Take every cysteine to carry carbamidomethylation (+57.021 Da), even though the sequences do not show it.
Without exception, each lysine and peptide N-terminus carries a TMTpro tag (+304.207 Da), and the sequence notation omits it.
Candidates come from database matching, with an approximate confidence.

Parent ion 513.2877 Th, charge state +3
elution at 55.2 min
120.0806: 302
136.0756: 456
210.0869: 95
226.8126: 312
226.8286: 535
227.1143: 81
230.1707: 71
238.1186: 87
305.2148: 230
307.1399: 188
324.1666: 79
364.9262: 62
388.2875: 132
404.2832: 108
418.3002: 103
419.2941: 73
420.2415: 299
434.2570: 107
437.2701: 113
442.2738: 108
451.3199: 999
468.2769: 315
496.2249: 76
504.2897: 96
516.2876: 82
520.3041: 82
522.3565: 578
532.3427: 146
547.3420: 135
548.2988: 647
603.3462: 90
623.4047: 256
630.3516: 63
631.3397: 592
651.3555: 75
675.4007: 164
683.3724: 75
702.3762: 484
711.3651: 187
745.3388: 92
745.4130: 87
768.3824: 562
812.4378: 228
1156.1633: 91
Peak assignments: 451.3199: y1; 522.3565: y2; 623.4047: y3; 420.2415: b1; 548.2988: b2; 711.3651: b3; 768.3824: b4; 520.3041: a2; 683.3724: a3; 120.0806: Imm-F; 136.0756: Imm-Y; 305.2148: whole tag
Suggested sequence: DQYGFTAK
Match confidence: 99%
Molecular formula: C58[13C]14H110N12[15N]4O20; Theoretical neutral mass: 1536.8433 Da; Precursor mass error: -1.3 ppm; Bond coverage: 7 of 7; Taxon: Bdellovibrio bacteriovorus; Stretches of unproven order: none

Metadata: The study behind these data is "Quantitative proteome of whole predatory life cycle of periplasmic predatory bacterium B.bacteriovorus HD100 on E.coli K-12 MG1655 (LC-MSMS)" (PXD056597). The sample derives from Bdellovibrio bacteriovorus HD100. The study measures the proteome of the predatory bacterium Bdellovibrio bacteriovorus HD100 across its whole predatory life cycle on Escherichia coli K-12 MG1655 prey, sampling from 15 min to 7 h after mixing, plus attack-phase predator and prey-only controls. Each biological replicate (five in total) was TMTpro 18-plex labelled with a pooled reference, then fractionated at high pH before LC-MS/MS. Conditions of this sample: strain: HD100 and K-12 MG1655; material: cell pellet; genotype: wild type; medium: Ca/HEPES buffer. Proteolytic enzyme: trypsin. MS instrument: Orbitrap Fusion Lumos.